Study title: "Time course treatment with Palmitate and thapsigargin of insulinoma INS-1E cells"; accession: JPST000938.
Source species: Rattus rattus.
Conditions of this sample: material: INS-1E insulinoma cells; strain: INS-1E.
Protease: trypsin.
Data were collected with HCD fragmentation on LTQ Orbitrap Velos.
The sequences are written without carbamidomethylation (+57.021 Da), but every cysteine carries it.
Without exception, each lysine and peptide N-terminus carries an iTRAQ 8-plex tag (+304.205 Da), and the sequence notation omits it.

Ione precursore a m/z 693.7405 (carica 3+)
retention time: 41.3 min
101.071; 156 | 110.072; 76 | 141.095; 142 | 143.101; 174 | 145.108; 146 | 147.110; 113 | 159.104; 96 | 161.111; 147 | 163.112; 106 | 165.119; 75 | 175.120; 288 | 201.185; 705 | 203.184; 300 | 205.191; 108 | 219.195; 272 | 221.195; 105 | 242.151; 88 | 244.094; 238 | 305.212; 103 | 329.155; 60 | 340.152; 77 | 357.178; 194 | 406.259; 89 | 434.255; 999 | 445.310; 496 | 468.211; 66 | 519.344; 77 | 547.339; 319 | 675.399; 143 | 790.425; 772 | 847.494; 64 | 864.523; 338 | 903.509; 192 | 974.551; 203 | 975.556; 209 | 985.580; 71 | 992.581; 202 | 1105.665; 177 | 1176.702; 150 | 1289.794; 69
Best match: ELQDLALQGAKER
Conf.: very high
PTMs: only the fixed ones; Elemental formula: C76[13C]14H155N25[15N]2O28; Monoisotopic mass: 2078.1945 Da; Precursor mass error: +2.5 ppm; Bond coverage: 9 of 12; From protein: Chromogranin-A (Chga, P10354); Residues: 78-90; Precursor neutral mass: 2078.200 Da; Residues the ladder does not order: G9-E12
Fragment annotation: 101.071 = imm. Q; 175.120 = y1; 242.151 = int LQ; 244.094 = int QD; 305.212 = cleaved tag; 357.178 = int LQD; 406.259 = a1; 434.255 = b1; 519.344 = a2; 547.339 = b2; 675.399 = b3; 790.425 = b4; 847.494 = y5-NH3; 864.523 = y5; 903.509 = b5; 974.551 = b6; 975.556 = y6-NH3; 992.581 = y6; 1105.665 = y7; 1176.702 = y8; 1289.794 = y9